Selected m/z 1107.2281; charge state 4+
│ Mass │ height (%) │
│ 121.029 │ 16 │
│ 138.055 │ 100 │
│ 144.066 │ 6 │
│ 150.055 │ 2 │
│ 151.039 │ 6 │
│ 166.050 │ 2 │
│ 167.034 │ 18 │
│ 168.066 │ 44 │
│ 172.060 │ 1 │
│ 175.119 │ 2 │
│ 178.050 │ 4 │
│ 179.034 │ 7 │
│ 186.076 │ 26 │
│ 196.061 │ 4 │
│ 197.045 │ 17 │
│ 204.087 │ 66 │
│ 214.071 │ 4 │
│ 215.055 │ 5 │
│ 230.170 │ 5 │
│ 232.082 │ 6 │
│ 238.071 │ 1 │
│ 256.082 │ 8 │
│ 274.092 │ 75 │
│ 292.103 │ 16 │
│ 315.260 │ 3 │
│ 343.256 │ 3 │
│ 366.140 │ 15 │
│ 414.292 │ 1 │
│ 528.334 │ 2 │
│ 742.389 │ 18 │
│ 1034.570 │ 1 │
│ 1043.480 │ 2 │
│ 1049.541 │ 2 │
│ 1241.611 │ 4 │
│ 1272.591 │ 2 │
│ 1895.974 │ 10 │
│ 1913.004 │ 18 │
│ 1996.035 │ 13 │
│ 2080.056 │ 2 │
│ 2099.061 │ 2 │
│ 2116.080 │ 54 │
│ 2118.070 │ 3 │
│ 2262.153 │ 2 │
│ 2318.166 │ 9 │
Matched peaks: {"138.055": "oxonium HexNAc fragment", "144.066": "oxonium HexNAc fragment", "168.066": "oxonium HexNAc-2H2O", "175.119": "y1", "186.076": "oxonium HexNAc-H2O", "204.087": "oxonium HexNAc", "230.170": "cleaved tag", "274.092": "oxonium NeuAc-H2O", "292.103": "oxonium NeuAc", "315.260": "a1", "343.256": "b1", "366.140": "oxonium HexHexNAc", "414.292": "b2", "528.334": "b3", "742.389": "y5", "1043.480": "y8", "1272.591": "y10", "1913.004": "Y0", "2116.080": "Y1", "2262.153": "Y1+Fuc"}
Best candidate: [+229.1629]-LAN[+2512.8832]LTQGEDQYYLR
Conf.: very likely, 90%
Calculated mass: 4424.8725 Da; Error: +2.4 ppm; Backbone bonds with an ion: 7 of 13; Protein: Clusterin (CLU, P10909); Protein positions: 372-385; Organism: Homo sapiens; Neutral mass: 4424.883 Da

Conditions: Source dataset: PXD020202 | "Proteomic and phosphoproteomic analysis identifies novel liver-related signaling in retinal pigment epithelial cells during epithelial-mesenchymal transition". The sample under study is from Homo sapiens. The sample: strain: hiPSC-derived retinal pigment epithelium (from IMR-90 fibroblast iPSCs); material: cells. The protease here was trypsin. The peptides were measured on Q Exactive. Note that fragments of known charge are reported as if singly charged.